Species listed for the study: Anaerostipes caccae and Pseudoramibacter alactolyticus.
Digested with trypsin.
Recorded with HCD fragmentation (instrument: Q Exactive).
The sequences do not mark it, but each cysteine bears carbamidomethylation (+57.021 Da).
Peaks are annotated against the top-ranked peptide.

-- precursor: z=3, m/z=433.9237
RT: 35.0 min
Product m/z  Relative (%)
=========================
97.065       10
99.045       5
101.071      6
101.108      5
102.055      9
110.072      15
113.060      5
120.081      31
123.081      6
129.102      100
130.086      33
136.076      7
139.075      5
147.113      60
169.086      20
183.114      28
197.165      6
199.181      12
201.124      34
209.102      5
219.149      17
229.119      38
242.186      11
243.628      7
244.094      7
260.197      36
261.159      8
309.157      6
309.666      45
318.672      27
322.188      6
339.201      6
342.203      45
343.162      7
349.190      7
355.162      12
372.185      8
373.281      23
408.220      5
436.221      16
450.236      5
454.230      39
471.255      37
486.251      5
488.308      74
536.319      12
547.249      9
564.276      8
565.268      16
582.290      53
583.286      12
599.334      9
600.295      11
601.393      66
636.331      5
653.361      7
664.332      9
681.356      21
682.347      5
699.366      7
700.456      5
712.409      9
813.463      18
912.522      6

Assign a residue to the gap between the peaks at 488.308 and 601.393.
The spacing of 113.085 matches leucine or isoleucine (L/I), whose residue mass is 113.084.

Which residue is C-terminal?
Lysine [K].

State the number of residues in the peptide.
Number of residues: 11.

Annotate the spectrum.
  101.071 Imm-Q
  101.108 Imm-K
  102.055 a1
  129.102 y1-18
  130.086 y1-17
  147.113 y1
  201.124 a2
  229.119 b2
  242.186 y2-18
  244.094 internal DQ
  260.197 y2
  339.201 b3-18
  342.203 internal IDL
  343.162 internal DQV
  372.185 internal KDQ
  373.281 y3
  454.230 b4-18
  471.255 internal VKDQ
  488.308 y4
  536.319 y9^2
  582.290 b5-18
  600.295 b5
  601.393 y5
  681.356 b6-18
  682.347 b6-17
  699.366 b6
  700.456 y6

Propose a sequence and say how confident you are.
EVKDQVIDLIK
Confidence in the match: high

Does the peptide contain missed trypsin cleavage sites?
1 missed: after K3.